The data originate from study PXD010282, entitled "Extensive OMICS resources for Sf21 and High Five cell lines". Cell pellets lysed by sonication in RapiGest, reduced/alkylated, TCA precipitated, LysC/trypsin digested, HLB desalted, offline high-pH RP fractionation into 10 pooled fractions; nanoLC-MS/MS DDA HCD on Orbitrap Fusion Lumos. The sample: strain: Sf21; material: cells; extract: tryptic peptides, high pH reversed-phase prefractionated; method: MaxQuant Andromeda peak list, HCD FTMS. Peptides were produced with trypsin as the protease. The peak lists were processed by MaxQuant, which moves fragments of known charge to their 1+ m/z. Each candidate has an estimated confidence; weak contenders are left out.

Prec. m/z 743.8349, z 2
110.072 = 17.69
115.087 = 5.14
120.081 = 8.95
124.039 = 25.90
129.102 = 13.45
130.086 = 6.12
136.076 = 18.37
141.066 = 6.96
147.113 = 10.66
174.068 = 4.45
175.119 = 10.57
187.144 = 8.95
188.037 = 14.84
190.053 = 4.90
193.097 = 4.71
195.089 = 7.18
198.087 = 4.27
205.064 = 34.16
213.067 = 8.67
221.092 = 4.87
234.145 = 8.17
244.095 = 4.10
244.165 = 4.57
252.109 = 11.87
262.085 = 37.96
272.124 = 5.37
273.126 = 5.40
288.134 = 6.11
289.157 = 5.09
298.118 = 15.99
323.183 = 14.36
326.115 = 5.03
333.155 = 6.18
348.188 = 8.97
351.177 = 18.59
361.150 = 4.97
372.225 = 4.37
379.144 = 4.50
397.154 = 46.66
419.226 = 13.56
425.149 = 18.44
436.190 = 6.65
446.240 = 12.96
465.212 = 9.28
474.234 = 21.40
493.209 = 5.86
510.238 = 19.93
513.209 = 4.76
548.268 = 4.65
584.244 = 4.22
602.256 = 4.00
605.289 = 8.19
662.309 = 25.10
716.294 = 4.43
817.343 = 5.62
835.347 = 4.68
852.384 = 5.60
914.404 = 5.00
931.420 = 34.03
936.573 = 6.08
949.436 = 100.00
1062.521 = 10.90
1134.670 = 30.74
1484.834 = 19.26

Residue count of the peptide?
Residues: 14.

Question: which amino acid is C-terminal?
K, lysine.

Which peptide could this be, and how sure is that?
GM[+15.9949]GYIPW[+3.9949]GGEANSK
Confidence: 90%

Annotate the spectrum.
* 129.10 = y1-H2O
* 130.09 = y1-NH3
* 136.08 = imm(Y)
* 141.07 = b2-CH4SO
* 147.11 = y1
* 193.10 = GY-CO internal
* 198.09 = b3-CH4SO
* 205.06 = b2
* 221.09 = GY internal
* 234.15 = y2
* 244.10 = GGE internal
* 262.09 = b3
* 288.13 = PW[+3.9949] internal
* 348.19 = y3
* 361.15 = b4-CH4SO
* 397.15 = a4
* 419.23 = y4
* 425.15 = b4
* 474.23 = b5-CH4SO
* 548.27 = y5
* 602.26 = PW[+3.9949]GGEA internal
* 605.29 = y6
* 662.31 = y7
* 852.38 = y8
* 931.42 = y9-H2O
* 949.44 = y9
* 1062.52 = y10

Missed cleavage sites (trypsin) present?
Zero missed sites.

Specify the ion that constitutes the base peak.
Ion y9 is the peak at m/z 949.436: the last 9 residues (PWGGEANSK), charge 1+.

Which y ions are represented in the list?
y1, y2, y3, y4, y5, y6, y7, y8, y9 and y10.